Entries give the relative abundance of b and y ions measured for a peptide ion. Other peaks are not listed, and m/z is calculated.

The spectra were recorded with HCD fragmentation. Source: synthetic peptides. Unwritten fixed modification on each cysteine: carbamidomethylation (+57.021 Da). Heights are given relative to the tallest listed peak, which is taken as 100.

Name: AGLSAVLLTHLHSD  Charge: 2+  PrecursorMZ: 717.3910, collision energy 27
129.066  2 (b2)
134.045  2 (y1)
221.077  8 (y2)
242.150  16 (b3)
329.182  21 (b4)
358.136  32 (y3)
400.219  39 (b5)
468.251  5 (y8²⁺)
471.220  15 (y4)
482.285  4 (b10²⁺)
499.287  43 (b6)
517.785  8 (y9²⁺)
553.304  9 (y10²⁺)
596.820  40 (y11²⁺)
607.356  30 (b12²⁺)
608.279  31 (y5)
612.372  25 (b7)
650.872  20 (b13²⁺)
653.362  12 (y12²⁺)
681.872  11 (y13²⁺)
709.326  60 (y6)
725.456  8 (b8)
822.410  66 (y7)
826.503  6 (b9)
935.495  100 (y8)
963.562  5 (b10)
1034.563  55 (y9)
1076.646  21 (b11)
1105.600  26 (y10)
1192.632  28 (y11)
1213.705  2 (b12)

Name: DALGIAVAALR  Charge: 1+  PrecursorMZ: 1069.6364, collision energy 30
175.119  34 (y1)
288.203  2 (y2)
300.155  2 (b3)
357.177  16 (b4)
359.240  4 (y3)
430.277  5 (y4)
470.261  11 (b5)
529.346  2 (y5)
541.298  21 (b6)
600.383  2 (y6)
640.366  13 (b7)
711.404  10 (b8)
713.467  2 (y7)
770.488  2 (y8)
782.441  9 (b9)
883.572  2 (y9)
895.525  2 (b10)
954.609  100 (y10)

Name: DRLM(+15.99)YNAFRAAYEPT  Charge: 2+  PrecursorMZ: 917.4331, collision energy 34
120.066  9 (y1)
217.118  100 (y2)
272.135  22 (b2)
346.161  2 (y3)
385.219  4 (b3)
440.703  2 (b7²⁺)
532.255  3 (b4)
592.287  6 (b9²⁺)
627.806  1 (b10²⁺)
663.325  2 (b11²⁺)
695.318  1 (b5)
744.856  2 (b12²⁺)
807.400  3 (y7)
809.378  22 (b13²⁺)
857.904  2 (b14²⁺)
859.920  14 (y14²⁺)
880.398  5 (b7)
954.468  5 (y8)
1025.505  8 (y9)
1027.467  2 (b8)
1139.548  8 (y10)
1254.605  1 (b10)
1302.611  10 (y11)

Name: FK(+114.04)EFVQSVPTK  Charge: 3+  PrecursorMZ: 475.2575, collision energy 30
147.113  10 (y1)
173.110  1 (y3²⁺)
248.160  10 (y2)
330.190  3 (y6²⁺)
333.666  2 (b4²⁺)
345.213  100 (y3)
383.200  2 (b5²⁺)
390.214  6 (b2)
444.282  9 (y4)
447.229  1 (b6²⁺)
519.256  14 (b3)
531.314  34 (y5)
639.330  2 (b10²⁺)
659.372  28 (y6)
666.325  42 (b4)
758.441  1 (y7)
765.393  19 (b5)
980.484  1 (b7)

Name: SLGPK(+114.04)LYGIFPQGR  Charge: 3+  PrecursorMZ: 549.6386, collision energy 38
175.119  9 (y1)
201.123  17 (b2)
229.130  17 (y4²⁺)
232.140  6 (y2)
258.145  12 (b3)
302.664  6 (y5²⁺)
360.199  11 (y3)
457.252  100 (y4)
469.248  2 (y8²⁺)
604.320  44 (y5)
695.385  4 (y11²⁺)
717.404  9 (y6)
774.426  33 (y7)
873.483  9 (b7)
930.504  5 (b8)
937.489  23 (y8)
1043.588  4 (b9)
1050.573  13 (y9)

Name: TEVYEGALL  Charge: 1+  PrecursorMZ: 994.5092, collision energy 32
231.098  100 (b2)
245.186  15 (y2)
330.166  92 (b3)
493.229  14 (b4)
502.287  5 (y5)
622.272  8 (b5)
679.293  8 (b6)
750.330  18 (b7)